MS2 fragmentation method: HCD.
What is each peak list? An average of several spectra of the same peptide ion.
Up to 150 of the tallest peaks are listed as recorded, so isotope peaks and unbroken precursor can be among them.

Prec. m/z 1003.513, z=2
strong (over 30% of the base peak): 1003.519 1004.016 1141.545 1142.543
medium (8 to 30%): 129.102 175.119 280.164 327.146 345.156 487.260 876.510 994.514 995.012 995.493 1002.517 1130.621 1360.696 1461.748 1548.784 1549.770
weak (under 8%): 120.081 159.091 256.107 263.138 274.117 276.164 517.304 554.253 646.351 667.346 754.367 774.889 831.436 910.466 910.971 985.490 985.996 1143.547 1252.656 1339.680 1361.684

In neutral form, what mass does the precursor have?
The neutral mass is 2005.011 Da, from (m/z − 1.00728) × 2.

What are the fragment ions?
175.119 y1; 276.164 y2; 517.304 y4; 646.351 y5; 1130.621 y9; 1461.748 y12; 1548.784 y13; 774.889 y13 2+; 831.436 y14 2+; 910.466 y16 2+; 274.117 b2; 345.156 b3; 1360.696 b12; 985.490 y8-NH3; 256.107 b2-H2O; 327.146 b3-H2O; 994.514 p-H2O 2+; 1003.519 p 2+; 159.091 W immonium; 910.971 y16 2+ 13C; 995.012 p-H2O 2+ 13C; 1004.016 p 2+ 13C; 1361.684 b12 13C; 1549.770 y13 13C

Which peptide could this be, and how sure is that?
WSALSTTEKDQLEQITR
ID confidence: almost certain
Next best: none

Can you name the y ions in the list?
y1, y2, y4, y5, y9, y12, y13, y14 and y16.

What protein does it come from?
Transcriptional repressor MprA (mprA, P0ACR9), residues 140 to 156.

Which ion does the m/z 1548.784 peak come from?
Peak m/z 1548.784 -> y13: the last 13 residues (STTEKDQLEQITR), charge 1+.

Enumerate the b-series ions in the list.
b2, b3 and b12.